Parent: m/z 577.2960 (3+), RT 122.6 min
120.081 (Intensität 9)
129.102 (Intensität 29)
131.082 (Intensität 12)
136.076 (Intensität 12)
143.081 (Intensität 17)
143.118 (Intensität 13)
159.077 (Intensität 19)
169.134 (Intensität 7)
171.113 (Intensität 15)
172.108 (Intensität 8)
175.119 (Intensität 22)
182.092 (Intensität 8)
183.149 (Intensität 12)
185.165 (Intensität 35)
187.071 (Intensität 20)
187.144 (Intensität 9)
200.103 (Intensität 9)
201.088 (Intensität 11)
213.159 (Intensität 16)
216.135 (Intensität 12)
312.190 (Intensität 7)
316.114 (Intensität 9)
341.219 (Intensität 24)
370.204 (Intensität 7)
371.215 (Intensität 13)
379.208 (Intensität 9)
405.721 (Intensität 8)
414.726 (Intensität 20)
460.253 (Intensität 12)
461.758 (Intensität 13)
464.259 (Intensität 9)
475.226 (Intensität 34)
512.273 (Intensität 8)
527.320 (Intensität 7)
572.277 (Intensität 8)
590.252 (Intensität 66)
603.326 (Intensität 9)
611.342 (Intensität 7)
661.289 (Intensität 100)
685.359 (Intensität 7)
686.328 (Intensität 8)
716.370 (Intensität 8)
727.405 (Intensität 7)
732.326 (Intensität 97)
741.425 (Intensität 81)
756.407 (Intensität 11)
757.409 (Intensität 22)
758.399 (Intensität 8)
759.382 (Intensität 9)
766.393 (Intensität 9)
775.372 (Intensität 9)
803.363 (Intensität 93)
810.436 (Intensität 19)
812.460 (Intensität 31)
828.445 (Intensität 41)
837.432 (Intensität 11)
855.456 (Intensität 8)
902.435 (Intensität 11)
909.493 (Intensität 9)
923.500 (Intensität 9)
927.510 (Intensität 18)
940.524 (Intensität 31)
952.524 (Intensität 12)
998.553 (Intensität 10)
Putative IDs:
  SKTPLTEAVAAADS[Formyl]QGR	good, 85%
Modifications: formylation on S14
Formula: C71H120N22O28
Monoisotopic mass: 1728.8642 Da
Backbone bonds with an ion: 10 of 16
Order not shown by the fragments: S1-K2, T3-L5, T6-E7, S14-G16
Marked peaks: {"y1": 175.12, "y4": 475.23, "y5": 590.25, "y6": 661.29, "y7": 732.33, "y8": 803.36, "y9": 902.44, "b2": 216.14, "b5": 527.32, "b7": 757.41, "b7 2+": 379.21, "b8": 828.45, "b8 2+": 414.73, "b9": 927.51, "b9 2+": 464.26, "b10": 998.55, "b6-NH3": 611.34, "b7-H2O 2+": 370.20, "b8-H2O": 810.44, "b8-H2O 2+": 405.72, "internal AA": 143.08, "internal AV-CO": 143.12, "internal AD-CO": 159.08, "internal AV": 171.11, "internal AD": 187.07, "internal EA": 201.09, "internal TPL": 312.19, "internal PLTEA": 512.27}

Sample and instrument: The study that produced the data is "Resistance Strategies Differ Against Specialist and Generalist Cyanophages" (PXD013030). Experimental condition: organism: Synechococcus; treatment: cyanophage infection. The digestion used trypsin. For these measurements the instrument was Q Exactive and fragmentation was done by HCD.